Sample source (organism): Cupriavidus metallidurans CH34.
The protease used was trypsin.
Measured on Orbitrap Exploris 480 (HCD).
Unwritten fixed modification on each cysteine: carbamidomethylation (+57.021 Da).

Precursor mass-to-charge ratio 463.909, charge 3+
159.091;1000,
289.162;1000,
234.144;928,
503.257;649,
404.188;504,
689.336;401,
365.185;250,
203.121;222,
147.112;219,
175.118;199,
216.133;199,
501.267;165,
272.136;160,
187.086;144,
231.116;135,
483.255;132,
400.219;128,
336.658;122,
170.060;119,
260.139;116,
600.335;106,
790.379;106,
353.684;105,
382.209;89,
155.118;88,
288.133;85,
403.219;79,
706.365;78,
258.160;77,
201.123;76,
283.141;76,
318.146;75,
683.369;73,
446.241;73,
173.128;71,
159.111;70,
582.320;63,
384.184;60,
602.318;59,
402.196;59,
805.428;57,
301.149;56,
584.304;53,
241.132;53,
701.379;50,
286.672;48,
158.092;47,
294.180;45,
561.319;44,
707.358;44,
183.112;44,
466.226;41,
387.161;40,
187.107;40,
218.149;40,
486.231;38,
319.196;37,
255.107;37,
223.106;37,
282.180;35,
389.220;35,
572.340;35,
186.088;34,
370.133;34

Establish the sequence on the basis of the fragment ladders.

The precursor at m/z 463.909 with charge 3+ has a neutral mass of 1388.705 Da.

Reading the y ions from the C-terminus, with water plus a proton (19.018) as the start:
y1 175.118: +156.100 = R
y2 289.162: +114.044 = N
y3 404.188: +115.026 = D
y4 503.257: +99.069 = V
y5 689.336: +186.079 = W
y6 790.379: +101.043 = T
Gap from the last y ion to MH+: 599.33 = an open gap

We read the b series from the N-terminus, starting from a proton (1.007):
b 301.149: +300.142 = possibly H + Y, or N + W
b 400.219: +99.070 = V
b 501.267: +101.048 = T
b 600.335: +99.068 = V
b 701.379: +101.044 = T

Sequence with mass gaps: [gap 300.142]VTVTWVDNR.

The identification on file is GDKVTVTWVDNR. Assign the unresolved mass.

300.142: GDK, 300.143 by calculation
The whole peptide comes to 1388.705 Da, against 1388.705 measured.

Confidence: 99%
Assignments: 158.092 (y(1)-17), 159.091 (immonium W), 173.128 (internal VT-28), 175.118 (y(1)), 183.112 (internal VT-18), 201.123 (internal VT), 260.139 (internal TW-28), 272.136 (y(2)-17), 283.141 (b(3)-18), 288.133 (internal TW), 289.162 (y(2)), 301.149 (b(3)), 336.658 (y(5)-17^2), 382.209 (b(4)-18), 387.161 (y(3)-17), 400.219 (b(4)), 404.188 (y(3)), 483.255 (b(5)-18), 486.231 (y(4)-17), 501.267 (b(5)), 503.257 (y(4)), 572.340 (a(6)), 582.320 (b(6)-18), 600.335 (b(6)), 683.369 (b(7)-18), 689.336 (y(5)), 701.379 (b(7)), 790.379 (y(6))